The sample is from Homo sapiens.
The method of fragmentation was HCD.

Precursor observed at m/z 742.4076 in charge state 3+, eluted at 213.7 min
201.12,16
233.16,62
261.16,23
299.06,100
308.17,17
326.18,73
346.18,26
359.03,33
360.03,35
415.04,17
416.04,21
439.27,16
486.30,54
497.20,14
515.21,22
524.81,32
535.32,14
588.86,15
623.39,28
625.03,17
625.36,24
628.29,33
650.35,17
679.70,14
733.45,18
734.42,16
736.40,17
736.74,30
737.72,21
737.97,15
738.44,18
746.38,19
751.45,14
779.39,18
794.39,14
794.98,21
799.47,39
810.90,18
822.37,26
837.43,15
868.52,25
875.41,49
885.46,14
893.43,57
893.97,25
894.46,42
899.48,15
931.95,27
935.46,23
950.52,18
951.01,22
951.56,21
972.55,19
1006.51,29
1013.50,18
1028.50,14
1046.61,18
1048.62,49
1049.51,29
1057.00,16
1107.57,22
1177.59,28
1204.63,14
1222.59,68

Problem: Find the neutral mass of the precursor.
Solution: Multiplying (m/z − 1.00728) by 3 gives a neutral mass of 2224.201 Da.

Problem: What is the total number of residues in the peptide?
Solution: 21 residues long.

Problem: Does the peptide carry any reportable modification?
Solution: Yes, list cyclisation to pyroglutamate on the N-terminus.

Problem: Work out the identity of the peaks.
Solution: 326.18 (y3); 439.27 (y4); 623.39 (y6); 751.45 (y7); 951.56 (y9); 1048.62 (y10); 524.81 (y10²⁺); 588.86 (y11²⁺); 799.47 (y15²⁺); 515.21 (b5); 628.29 (b6); 822.37 (b8); 935.46 (b9); 1049.51 (b10); 1177.59 (b11); 837.43 (b16²⁺); 893.97 (b17²⁺); 950.52 (b18²⁺); 308.17 (y3-H2O); 734.42 (y7-NH3); 497.20 (b5-H2O); 885.46 (b17-NH3²⁺); 736.40 (prec-H2O³⁺); 736.74 (prec-NH3³⁺)

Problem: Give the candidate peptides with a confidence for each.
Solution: (-17.03)-QTTSNLGHLNKPSIQALIHGL 99%

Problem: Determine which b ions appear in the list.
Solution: b5, b6, b8, b9, b10, b11, b16, b17 and b18.

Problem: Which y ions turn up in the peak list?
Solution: y3, y4, y6, y7, y9, y10, y11 and y15.

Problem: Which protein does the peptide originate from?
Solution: 26S proteasome non-ATPase regulatory subunit 14 (PSMD14, O00487), residues 176 to 196.